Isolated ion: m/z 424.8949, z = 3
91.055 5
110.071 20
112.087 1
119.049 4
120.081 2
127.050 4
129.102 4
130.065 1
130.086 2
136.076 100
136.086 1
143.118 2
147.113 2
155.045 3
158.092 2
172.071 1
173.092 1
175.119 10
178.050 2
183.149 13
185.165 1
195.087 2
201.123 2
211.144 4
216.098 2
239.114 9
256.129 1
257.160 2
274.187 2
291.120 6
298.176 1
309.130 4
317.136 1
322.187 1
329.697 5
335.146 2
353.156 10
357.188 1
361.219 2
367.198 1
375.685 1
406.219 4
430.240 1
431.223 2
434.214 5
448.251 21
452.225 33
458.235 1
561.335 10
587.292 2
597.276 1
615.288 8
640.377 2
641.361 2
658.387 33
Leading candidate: HTNVYPLSSVR (secure)
Modified residues: none; Monoisotopic mass: 1271.6622 Da; Mass error: +0.5 ppm; Explained intensity: 84%; Bonds covered: 9 of 10; Precursor neutral mass: 1271.663 Da
Fragment matches: 175.119 -> y1 | 274.187 -> y2 | 361.219 -> y3 | 448.251 -> y4 | 561.335 -> y5 | 658.387 -> y6 | 329.697 -> y6 2+ | 239.114 -> b2 | 353.156 -> b3 | 452.225 -> b4 | 615.288 -> b5 | 158.092 -> y1-NH3 | 257.160 -> y2-NH3 | 430.240 -> y4-H2O | 431.223 -> y4-NH3 | 640.377 -> y6-H2O | 641.361 -> y6-NH3 | 335.146 -> b3-H2O | 434.214 -> b4-H2O | 597.276 -> b5-H2O | 587.292 -> a5 | 183.149 -> int. PL-CO | 201.123 -> int. LS | 211.144 -> int. PL | 216.098 -> int. TN | 298.176 -> int. PLS | 110.071 -> imm. H | 112.087 -> imm. R-NH3 | 136.076 -> imm. Y

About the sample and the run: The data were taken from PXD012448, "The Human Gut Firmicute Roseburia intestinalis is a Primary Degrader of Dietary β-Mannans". The origin of the sample is Roseburia intestinalis L1-82. Sample details: strain: L1-82; genome: PRJNA30005; medium: YCFA with 0.5% acetylated galactoglucomannan; time: mid-exponential phase. Protein digestion was performed with trypsin. Instrument and fragmentation method: Q Exactive, HCD.